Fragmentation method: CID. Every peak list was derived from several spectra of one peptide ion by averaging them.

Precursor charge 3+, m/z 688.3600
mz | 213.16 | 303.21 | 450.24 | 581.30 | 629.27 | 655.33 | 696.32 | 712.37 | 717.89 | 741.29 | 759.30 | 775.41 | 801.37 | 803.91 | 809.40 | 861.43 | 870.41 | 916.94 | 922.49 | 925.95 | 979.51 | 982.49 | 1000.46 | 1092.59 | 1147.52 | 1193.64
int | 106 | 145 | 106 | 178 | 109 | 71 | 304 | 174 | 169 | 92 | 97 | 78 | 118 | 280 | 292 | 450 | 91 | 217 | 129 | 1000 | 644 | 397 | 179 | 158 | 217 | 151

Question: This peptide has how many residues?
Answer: The peptide is 18 residues long.

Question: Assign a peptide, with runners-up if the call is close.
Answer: VLEDGDLQTLGLLDYDKR [0.99]

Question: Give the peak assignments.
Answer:
b2: 213.16
y2: 303.21
y4: 581.30
b6: 629.27
y17^3+: 655.33
y5: 696.32
y12^2+: 717.89
y13^2+: 775.41
y14^2+: 803.91
y6: 809.40
y15^2+: 861.43
b8: 870.41
y16-H2O^2+: 916.94
y7: 922.49
y16^2+: 925.95
y8: 979.51
y17^2+: 982.49
y9: 1092.59
y10: 1193.64